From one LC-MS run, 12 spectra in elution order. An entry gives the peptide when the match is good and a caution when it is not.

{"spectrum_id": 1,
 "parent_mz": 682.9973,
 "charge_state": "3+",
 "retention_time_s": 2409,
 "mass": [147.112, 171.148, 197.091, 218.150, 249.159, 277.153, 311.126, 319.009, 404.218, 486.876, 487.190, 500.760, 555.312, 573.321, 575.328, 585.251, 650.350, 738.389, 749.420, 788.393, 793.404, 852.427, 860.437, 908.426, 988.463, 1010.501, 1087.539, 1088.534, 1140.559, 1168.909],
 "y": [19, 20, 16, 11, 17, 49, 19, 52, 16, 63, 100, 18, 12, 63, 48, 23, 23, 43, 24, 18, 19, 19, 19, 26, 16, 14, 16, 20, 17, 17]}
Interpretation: RVVGYYNSAEDGYPDTLK
Confidence: 90%
Annotation:
147.112 y1
555.312 y5-H2O
573.321 y5
575.328 b5
738.389 b6
793.404 y7
852.427 b7
908.426 y8
1010.501 b9

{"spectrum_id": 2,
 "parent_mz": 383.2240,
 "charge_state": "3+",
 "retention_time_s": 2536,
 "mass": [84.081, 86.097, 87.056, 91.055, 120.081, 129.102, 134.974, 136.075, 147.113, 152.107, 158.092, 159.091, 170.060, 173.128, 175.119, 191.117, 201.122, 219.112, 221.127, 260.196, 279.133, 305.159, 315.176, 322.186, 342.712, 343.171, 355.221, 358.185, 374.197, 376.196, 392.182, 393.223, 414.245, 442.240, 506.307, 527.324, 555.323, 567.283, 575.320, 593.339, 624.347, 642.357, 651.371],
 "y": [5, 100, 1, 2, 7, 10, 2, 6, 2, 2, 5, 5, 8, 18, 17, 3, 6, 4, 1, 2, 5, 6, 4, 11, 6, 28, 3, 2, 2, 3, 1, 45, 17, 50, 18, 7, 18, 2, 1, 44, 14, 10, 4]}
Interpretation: RGEVLSLAFR
Confidence: 99%
Annotation:
86.097 immonium L/I
120.081 immonium F
158.092 y1-NH3
173.128 internal LS-CO
175.119 y1
191.117 internal AF-CO
201.122 internal LS
219.112 internal AF
305.159 y2-NH3
315.176 a3
322.186 y2
343.171 b3
376.196 y3-NH3
393.223 y3
414.245 a4
442.240 b4
506.307 y4
555.323 b5
593.339 y5
624.347 b6-H2O
642.357 b6

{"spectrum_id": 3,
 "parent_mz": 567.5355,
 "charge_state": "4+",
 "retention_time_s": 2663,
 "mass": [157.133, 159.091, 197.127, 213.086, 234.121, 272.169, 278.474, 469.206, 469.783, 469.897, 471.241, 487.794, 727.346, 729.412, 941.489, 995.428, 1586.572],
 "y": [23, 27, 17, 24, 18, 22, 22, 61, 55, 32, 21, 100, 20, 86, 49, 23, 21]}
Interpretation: LAESNHEVDLFAPDPIEKDK
Confidence: 60%
Alternatives: none of these (prob. 40%)
Annotation:
157.133 a2
471.241 y8++
729.412 y6
941.489 y8
995.428 b9

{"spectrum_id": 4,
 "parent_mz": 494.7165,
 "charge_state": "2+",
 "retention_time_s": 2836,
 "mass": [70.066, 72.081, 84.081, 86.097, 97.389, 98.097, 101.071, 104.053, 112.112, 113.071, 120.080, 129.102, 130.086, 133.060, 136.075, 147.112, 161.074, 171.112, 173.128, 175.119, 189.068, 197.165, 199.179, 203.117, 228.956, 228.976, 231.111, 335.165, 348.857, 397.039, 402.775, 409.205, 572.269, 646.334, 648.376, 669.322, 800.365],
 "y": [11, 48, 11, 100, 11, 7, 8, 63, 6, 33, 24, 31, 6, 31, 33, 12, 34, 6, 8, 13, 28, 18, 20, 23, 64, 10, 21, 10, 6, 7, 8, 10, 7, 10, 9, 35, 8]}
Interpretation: GMMPYFDK
Confidence: 99%
Annotation:
70.066 immonium P
84.081 immonium K-NH3
104.053 immonium M
120.080 immonium F
129.102 y1-H2O
130.086 y1-NH3
136.075 immonium Y
147.112 y1
161.074 a2
189.068 b2
335.165 y5++
409.205 y3
572.269 y4
669.322 y5
800.365 y6

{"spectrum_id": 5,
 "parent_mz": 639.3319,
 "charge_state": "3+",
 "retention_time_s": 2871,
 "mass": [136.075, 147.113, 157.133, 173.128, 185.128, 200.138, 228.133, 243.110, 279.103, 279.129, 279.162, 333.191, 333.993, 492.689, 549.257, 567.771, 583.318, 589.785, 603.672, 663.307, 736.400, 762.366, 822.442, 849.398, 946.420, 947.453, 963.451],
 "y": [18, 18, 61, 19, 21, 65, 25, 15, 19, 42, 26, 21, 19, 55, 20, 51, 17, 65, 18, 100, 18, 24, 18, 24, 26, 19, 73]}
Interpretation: NLQNLAVSINSVNSNNSK
Confidence: 90%
Annotation:
147.113 y1
157.133 internal LA-CO
185.128 internal LA
200.138 a2
228.133 b2
243.110 internal QN
549.257 y5
583.318 b5
663.307 y6
736.400 b7-NH3
762.366 y7
822.442 b8-H2O
849.398 y8
946.420 y9-NH3
963.451 y9

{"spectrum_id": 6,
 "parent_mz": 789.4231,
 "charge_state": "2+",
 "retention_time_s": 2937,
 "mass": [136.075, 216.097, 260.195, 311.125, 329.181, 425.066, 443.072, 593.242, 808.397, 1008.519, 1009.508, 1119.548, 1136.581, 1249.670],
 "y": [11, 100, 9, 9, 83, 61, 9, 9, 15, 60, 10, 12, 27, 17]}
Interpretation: SQLLQSITTSGSDLK
Confidence: 90%
Annotation:
216.097 b2
260.195 y2
329.181 b3
808.397 y8
1008.519 y10
1119.548 y11-NH3
1136.581 y11
1249.670 y12

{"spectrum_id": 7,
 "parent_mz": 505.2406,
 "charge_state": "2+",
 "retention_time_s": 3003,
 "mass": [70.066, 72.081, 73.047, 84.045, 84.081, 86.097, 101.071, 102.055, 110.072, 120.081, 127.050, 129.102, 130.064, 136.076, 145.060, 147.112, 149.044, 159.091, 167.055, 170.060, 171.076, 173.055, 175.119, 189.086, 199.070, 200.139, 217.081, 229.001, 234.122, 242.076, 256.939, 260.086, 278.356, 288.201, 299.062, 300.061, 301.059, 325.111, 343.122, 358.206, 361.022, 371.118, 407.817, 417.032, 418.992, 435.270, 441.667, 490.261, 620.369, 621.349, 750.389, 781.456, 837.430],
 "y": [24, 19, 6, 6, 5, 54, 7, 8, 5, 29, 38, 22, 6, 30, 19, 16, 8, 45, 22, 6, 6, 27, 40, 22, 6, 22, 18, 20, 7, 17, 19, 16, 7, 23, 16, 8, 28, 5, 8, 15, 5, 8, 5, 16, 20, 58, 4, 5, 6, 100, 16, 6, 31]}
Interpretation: GDSEWFIR
Confidence: 99%
Annotation:
84.045 immonium E-H2O
86.097 immonium L/I
102.055 immonium E
120.081 immonium F
145.060 a2
159.091 immonium W
173.055 b2
175.119 y1
189.086 internal SE-CO
199.070 internal SE-H2O
217.081 internal SE
242.076 b3-H2O
260.086 b3
288.201 y2
371.118 b4-H2O
435.270 y3
621.349 y4
750.389 y5
837.430 y6

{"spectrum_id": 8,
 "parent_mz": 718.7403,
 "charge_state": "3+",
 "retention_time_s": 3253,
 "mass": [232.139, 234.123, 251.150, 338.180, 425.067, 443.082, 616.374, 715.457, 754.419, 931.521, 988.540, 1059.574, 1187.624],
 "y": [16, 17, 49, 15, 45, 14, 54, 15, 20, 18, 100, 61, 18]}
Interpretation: IHSPVLVNQAELVSHELIR
Confidence: 90%
Annotation:
251.150 b2
338.180 b3
754.419 y6
988.540 b9
1059.574 b10

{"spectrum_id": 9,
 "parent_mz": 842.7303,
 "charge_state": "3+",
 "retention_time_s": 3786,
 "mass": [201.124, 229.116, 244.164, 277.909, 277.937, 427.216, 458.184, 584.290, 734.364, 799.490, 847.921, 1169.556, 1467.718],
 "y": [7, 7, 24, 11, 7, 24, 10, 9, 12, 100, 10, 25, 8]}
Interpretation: LDDNMGWNIGQIGMDHSSLPTPK
Confidence: 90%
Annotation:
201.124 a2
229.116 b2
244.164 y2
458.184 b4
734.364 y14++
847.921 y16++
1169.556 y11
1467.718 y14

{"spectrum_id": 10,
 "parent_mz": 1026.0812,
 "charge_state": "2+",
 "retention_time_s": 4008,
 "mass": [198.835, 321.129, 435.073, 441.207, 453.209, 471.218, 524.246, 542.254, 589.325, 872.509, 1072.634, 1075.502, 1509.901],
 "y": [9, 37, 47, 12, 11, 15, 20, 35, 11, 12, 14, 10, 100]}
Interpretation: TPSNAAPIQVSLGILATQAAK
Confidence: 90%
Annotation:
441.207 internal PSNAA
453.209 b5-H2O
471.218 b5
524.246 b6-H2O
542.254 b6
589.325 y6
872.509 y9
1072.634 y11
1509.901 y15

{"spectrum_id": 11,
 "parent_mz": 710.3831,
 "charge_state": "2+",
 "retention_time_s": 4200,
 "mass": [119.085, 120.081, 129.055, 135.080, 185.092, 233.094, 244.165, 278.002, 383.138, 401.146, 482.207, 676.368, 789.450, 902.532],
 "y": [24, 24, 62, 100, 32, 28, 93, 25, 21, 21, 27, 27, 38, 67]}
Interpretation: EMASVLISTMLPK
Confidence: 90%
Annotation:
233.094 a2
244.165 y2
401.146 b4-H2O
676.368 y6
789.450 y7
902.532 y8

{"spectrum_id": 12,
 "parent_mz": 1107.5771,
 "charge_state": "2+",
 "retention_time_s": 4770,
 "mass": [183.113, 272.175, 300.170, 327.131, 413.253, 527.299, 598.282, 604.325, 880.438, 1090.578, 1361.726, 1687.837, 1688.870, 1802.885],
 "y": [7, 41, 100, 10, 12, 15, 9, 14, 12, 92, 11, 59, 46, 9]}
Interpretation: LWLNPNDTGLPLFEGSALEK
Confidence: 90%
Annotation:
272.175 a2
300.170 b2
327.131 internal PND
413.253 b3
527.299 b4
598.282 internal PNDTGL
604.325 y6
880.438 y8
1090.578 y10
1361.726 y13
1687.837 y16

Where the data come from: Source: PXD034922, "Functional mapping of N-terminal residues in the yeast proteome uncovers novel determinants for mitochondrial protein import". The sample originates from Saccharomyces cerevisiae. Experimental condition: strain: BY4741; material: cells; genotype: NAT3-protein A tagged; treatment: bait Nat3p (NatB); extract: IgG affinity purification of translating ribosomes (sel-TRAP). Digested with trypsin. How were the spectra acquired? On Q Exactive, using HCD.